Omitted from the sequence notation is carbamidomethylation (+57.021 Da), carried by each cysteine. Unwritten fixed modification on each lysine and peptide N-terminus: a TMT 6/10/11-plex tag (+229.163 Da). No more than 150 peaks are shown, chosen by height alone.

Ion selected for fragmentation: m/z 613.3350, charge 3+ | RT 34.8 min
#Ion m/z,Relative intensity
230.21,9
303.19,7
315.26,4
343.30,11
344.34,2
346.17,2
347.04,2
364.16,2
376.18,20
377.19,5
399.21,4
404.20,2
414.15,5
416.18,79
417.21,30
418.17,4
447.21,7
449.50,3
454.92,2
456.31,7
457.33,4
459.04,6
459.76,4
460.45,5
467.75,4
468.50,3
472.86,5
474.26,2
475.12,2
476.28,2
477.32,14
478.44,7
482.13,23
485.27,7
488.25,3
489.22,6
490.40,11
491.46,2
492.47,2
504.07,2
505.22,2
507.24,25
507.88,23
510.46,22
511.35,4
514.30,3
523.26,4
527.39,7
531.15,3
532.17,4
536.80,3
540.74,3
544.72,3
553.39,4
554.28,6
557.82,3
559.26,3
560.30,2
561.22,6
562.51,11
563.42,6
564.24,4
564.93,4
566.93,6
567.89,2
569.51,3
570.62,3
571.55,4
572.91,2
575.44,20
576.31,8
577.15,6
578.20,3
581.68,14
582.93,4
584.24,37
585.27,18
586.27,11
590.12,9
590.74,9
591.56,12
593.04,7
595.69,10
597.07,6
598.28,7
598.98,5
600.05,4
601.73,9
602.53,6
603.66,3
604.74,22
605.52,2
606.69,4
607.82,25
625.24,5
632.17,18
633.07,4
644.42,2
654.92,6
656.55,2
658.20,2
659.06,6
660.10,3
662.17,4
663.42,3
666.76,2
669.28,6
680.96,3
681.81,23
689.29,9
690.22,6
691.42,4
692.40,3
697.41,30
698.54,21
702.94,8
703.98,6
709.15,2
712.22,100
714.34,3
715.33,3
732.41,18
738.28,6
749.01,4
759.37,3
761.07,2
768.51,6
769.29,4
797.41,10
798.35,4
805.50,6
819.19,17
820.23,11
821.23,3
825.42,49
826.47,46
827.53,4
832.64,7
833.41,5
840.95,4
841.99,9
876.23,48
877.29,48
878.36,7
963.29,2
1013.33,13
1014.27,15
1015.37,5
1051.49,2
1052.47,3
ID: LIAGIQHGCQDIGAR
Match confidence: near certain
Other contenders: none close
Molecular formula: C75[13C]4H133N24[15N]O23S; Calculated mass: 1836.9831 Da; Explained intensity: 39%; Bond coverage: 9 of 14; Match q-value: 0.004; Source protein: Inosine-5'-monophosphate dehydrogenase 1 (IMPDH1, P20839); Measured neutral mass: 1836.983 Da; Cleavage: one end was not made by the enzyme
Labelled peaks: b11^2 (712.22); y4 (416.18); b6 (825.42); y8 (876.23); b4 (584.24); y4 M+1 (417.21); b5 (697.41); y9^2 (507.24); b7^2 (482.13); b8^2 (510.46); b4 M+1 (585.27); y7 (819.19); b9-NH3^2 or b9-H2O^2 (581.68); y9 (1013.33); y7 M+1 (820.23); a6 or b13^2 (797.41); b9^2 (590.74); b2 (456.31); y5 (531.15)

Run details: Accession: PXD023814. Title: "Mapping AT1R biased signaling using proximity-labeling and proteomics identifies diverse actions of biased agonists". Sample origin: Homo sapiens. The sample: material: cells (streptavidin-enriched proximity-labeled proteins); genotype: doxycycline-inducible AT1R-APEX overexpression; extract: biotin-streptavidin enrichment; method: TMT multiplexed labeling, Orbitrap. The enzyme used for digestion was trypsin. How were the ions fragmented? By CID. Fragment tolerance: 0.5 m/z.